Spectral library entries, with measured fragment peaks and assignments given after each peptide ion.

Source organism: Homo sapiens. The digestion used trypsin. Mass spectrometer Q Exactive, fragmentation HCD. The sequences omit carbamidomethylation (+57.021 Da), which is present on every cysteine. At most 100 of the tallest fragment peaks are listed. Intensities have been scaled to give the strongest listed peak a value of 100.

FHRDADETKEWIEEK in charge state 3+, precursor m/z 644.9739
    102.06/12 "imm. E"
    110.07/6 "imm. H"
    120.08/12 "imm. F"
    129.10/100 "y1-H2O"
    130.06/6
    130.09/26 "y1-NH3"
    136.08/7
    147.11/34 "y1"
    159.09/10 "imm. W"
    173.09/8
    175.12/5
    195.11/4
    200.14/5
    201.09/5
    211.11/4
    212.14/3 "int. TK-H2O"
    213.12/4
    228.13/23
    230.15/9 "int. TK"
    240.13/11
    243.13/4 "int. IE"
    257.14/4 "a2"
    258.14/38 "y2-H2O"
    268.11/5
    272.18/8 "int. WI-CO"
    276.15/32 "y2"
    285.13/12 "b2"
    300.17/3 "int. WI"
    303.88/4
    316.13/6 "int. EW"
    371.67/15 "b6^2+"
    378.18/4
    387.19/21 "y3-H2O"
    405.20/17 "y3"
    422.19/6
    429.21/5 "int. EWI"
    436.19/15 "b7^2+"
    441.23/4 "b3"
    477.70/5 "b8-H2O^2+"
    481.25/9 "y7^2+"
    486.71/8 "b8^2+"
    499.26/3
    500.91/3
    518.28/18 "y4"
    531.78/14 "y8^2+"
    541.24/6
    541.75/4 "b9-H2O^2+"
    550.76/11 "b9^2+"
    556.26/9 "b4"
    558.26/5 "int. EWIE"
    587.29/9 "y9-H2O^2+"
    589.82/6
    596.29/8 "y9^2+"
    597.27/4
    606.27/19 "b10-H2O^2+"
    615.28/26 "b10^2+"
    627.30/4 "b5"
    628.32/7
    633.30/5
    638.97/11 "precursor-H2O^3+"
    670.79/5
    671.29/5
    689.83/3
    694.32/11
    699.81/4 "b11-NH3^2+"
    704.30/10
    704.36/29 "y5"
    708.32/11 "b11^2+"
    733.29/10
    742.32/53 "b6"
    750.86/7
    756.35/3 "b12-NH3^2+"
    764.86/9 "b12^2+"
    773.34/4
    803.37/11
    815.39/12 "y6-H2O"
    820.38/6 "b13-H2O^2+"
    824.89/4 "y13^2+"
    828.90/4
    829.38/12 "b13^2+"
    833.40/52 "y6"
    843.37/7 "a7"
    862.33/6
    871.37/41 "b7"
    874.41/7
    893.91/10 "b14^2+"
    928.39/8
    944.42/7 "a8"
    949.37/27
    954.40/21 "b8-H2O"
    961.49/13 "y7"
    972.41/24 "b8"
    989.44/11
    1062.44/14
    1062.55/4 "y8"
    1090.48/8
    1100.51/8 "b9"
    1176.49/4
    1211.54/3 "b10-H2O"
    1229.55/5 "b10"
Confidence: high, 99%

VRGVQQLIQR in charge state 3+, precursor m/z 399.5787
    101.07/24 "imm. Q"
    110.07/3
    112.09/3 "imm. R-NH3"
    115.09/3
    116.07/4
    120.08/6 "b2-NH3^2+"
    129.07/9
    129.10/34
    130.09/3
    136.08/3
    147.11/7
    158.09/8 "y1-NH3"
    173.13/10
    175.12/35 "y1"
    183.05/2
    183.11/6
    183.15/2
    187.11/3
    192.64/28
    197.13/5
    199.18/5
    201.12/6
    207.98/3
    208.63/3 "y3^2+"
    215.15/6
    224.14/2
    225.64/2
    226.12/2
    226.15/5
    228.17/5
    236.15/3
    239.15/9 "b2-NH3"
    240.10/7
    242.15/6 "int. QL"
    244.17/36
    248.15/10
    256.18/6 "b2"
    256.67/11
    262.15/3 "b5-NH3^2+"
    268.14/6
    269.12/4
    270.67/17 "b5^2+"
    279.18/6
    285.20/11 "a3"
    286.15/19 "y2-NH3"
    301.15/7
    303.18/50 "y2"
    303.67/3
    307.66/3
    308.16/4
    312.18/2
    313.20/11 "b3"
    320.20/5
    320.70/3
    326.18/4 "b6-NH3^2+"
    329.14/6
    334.70/5 "b6^2+"
    357.25/3
    360.21/5
    368.73/3
    372.22/2
    375.72/2
    381.22/2
    382.21/6
    384.27/29 "a4"
    412.27/47 "b4"
    416.26/100 "y3"
    424.23/2
    429.29/20
    444.28/17
    469.29/2
    499.29/4
    512.33/11 "a5"
    515.24/6
    523.30/3 "b5-NH3"
    529.34/52 "y4"
    532.30/2
    535.26/3
    540.32/45 "b5"
    543.35/6
    552.29/4
    557.35/10
    614.31/16
    623.36/4
    639.39/3
    640.38/28 "y5-NH3"
    651.35/9 "b6-NH3"
    654.36/2
    657.40/23 "y5"
    666.37/2
    668.38/41 "b6"
    684.38/2
    719.42/4
    736.44/3
    747.41/4
    751.41/12
    753.47/6 "a7"
    764.44/3 "b7-NH3"
    767.44/3
    781.47/7 "b7"
Confidence: high, 99%

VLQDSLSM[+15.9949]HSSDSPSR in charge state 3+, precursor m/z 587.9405
    101.07/24 "imm. Q"
    102.06/17
    110.07/18 "imm. H"
    120.08/4
    127.05/4
    129.10/60
    131.12/7
    136.08/7
    154.05/9
    155.08/12
    171.08/3
    173.09/35
    175.12/12 "y1"
    185.16/100 "a2"
    201.09/25
    213.16/34 "b2"
    215.14/5
    225.12/4
    227.10/4
    228.17/7
    235.07/13 "int. SM[+15.9949]"
    242.15/10 "int. LQ"
    244.09/9 "int. QD"
    247.14/4
    298.14/4
    306.11/8
    313.11/5 "int. QDS-H2O"
    314.17/4
    320.16/5
    331.12/6 "int. QDS"
    341.22/3 "b3"
    359.20/11 "y3"
    381.18/4
    390.21/4
    391.23/4
    426.20/4
    427.69/4 "y8-H2O^2+"
    436.70/10 "y8^2+"
    446.23/50 "y4"
    485.19/4
    489.88/3
    504.32/6
    505.55/5
    510.21/6 "y9^2+"
    511.22/15
    521.73/10 "y10-CH4SO^2+"
    544.72/5 "y10-H2O^2+"
    548.58/5
    553.73/29 "y10^2+"
    561.26/8 "y5"
    578.29/9
    586.33/4
    603.27/4
    610.27/9 "y11^2+"
    612.78/3
    621.79/10 "y12-CH4SO^2+"
    635.31/4
    644.78/8 "y12-H2O^2+"
    648.29/23 "y6"
    653.79/25 "y12^2+"
    657.36/10
    660.32/16
    670.29/4
    679.30/17 "y13-CH4SO^2+"
    700.31/4
    700.81/5
    702.29/7 "y13-H2O^2+"
    709.32/4
    711.30/40 "y13^2+"
    725.81/10
    728.40/14
    734.32/15
    734.82/41
    735.32/62 "y7"
    743.33/15 "y14-CH4SO^2+"
    757.81/11
    766.32/24 "y14-H2O^2+"
    766.82/51 "y14-NH3^2+"
    775.33/24 "y14^2+"
    780.38/18
    799.44/19
    799.87/8 "y15-CH4SO^2+"
    804.85/5
    813.36/10
    820.43/4
    822.36/38
    831.87/14 "y15^2+"
    870.48/17
    872.38/34 "y8"
    903.89/12
    917.44/13
    941.51/31
    955.42/9 "y9-CH4SO"
    967.94/5
    1019.42/7 "y9"
    1023.39/4
    1042.45/13 "y10-CH4SO"
    1087.40/4
    1106.45/13 "y10"
    1159.54/5
Confidence: high, 99%